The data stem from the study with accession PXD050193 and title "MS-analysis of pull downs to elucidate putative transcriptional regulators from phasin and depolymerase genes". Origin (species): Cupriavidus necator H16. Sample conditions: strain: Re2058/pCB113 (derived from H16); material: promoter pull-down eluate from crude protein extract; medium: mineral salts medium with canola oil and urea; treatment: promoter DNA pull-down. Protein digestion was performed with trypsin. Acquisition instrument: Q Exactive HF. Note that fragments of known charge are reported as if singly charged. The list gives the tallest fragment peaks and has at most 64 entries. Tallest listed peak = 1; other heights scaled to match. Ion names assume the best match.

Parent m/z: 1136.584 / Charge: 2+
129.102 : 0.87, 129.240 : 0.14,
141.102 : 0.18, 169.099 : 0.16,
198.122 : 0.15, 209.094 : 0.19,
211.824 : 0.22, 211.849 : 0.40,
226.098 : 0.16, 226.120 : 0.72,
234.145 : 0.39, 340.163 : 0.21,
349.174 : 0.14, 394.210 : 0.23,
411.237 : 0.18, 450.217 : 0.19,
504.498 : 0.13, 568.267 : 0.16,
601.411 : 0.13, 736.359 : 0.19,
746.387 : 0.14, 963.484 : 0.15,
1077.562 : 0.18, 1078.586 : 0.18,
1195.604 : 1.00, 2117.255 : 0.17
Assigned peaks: 234.145 y2 +SK | 349.174 y3 +D | 450.217 y4 +T | 1195.604 y10 | 411.237 b4 | 1077.562 b10 | 129.102 y1-H2O | 226.120 b2-NH3 | 394.210 b4-NH3 | 141.102 int(PA-CO) | 169.099 int(PA) | 340.163 int(PQN) | 746.387 int(PPYQFL)
Peptide: NKPAPQNLDVPPYQFLTDSK
Confidence: 0.90
Monoisotopic mass: 2271.1535 Da
Protein match: Ubiquinol-cytochrome c reductase iron-sulfur subunit (qcrA, Q0K6A5)
Position in protein: 175-194
Measured neutral mass: 2271.153 Da
Stretches of unproven order: N1-A4, P5-V10, P11-L16, S19-K20